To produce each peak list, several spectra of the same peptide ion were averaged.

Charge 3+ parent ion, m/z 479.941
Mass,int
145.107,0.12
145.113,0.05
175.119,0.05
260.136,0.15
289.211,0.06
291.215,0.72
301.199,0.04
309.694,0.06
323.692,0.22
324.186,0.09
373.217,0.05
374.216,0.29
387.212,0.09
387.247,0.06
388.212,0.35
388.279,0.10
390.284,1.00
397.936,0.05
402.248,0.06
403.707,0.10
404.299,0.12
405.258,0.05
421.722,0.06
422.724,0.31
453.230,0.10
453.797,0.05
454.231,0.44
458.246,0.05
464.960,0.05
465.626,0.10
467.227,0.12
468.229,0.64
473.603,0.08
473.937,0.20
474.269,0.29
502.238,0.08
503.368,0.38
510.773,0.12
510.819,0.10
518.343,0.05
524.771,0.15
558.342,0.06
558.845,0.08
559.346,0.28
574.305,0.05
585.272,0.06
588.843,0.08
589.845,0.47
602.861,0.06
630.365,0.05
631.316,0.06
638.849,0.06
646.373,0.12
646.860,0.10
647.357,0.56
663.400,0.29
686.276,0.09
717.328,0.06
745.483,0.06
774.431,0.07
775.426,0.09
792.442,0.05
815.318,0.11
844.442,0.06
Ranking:
1. (+144.10)-DK(+144.10)NEC(+57.02)IVK(+144.10) (prob. 99%)
Elemental formula: C53[13C]9H108N15[15N]3O18S | Matched intensity: 54% | Backbone bonds with an ion: 6 of 7
Peaks accounted for:
| m/z | ion |
|---|---|
| 390.284 | y2 |
| 291.215 | y1 |
| 468.229 | b5 2+ |
| 589.845 | y7 2+ |
| 503.368 | y3 |
| 388.212 | b4 2+ |
| 474.269 | precursor-NH3 3+ |
| 663.400 | y4 |
| 323.692 | b3 2+ |
| 473.937 | precursor-H2O 3+ |
| 524.771 | b6 2+ |
| 260.136 | b1 |
| 646.373 | b3 |
| 145.107 | whole tag |
| 775.426 | b4 |
| 502.238 | int. EC(+57.02)IV |
| 774.431 | y5-H2O |
| 387.247 | int. K(+144.10)N |
| 574.305 | b7 2+ |
| 792.442 | y5 |

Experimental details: The sample is from Plasmodium falciparum. Fragmentation | HCD.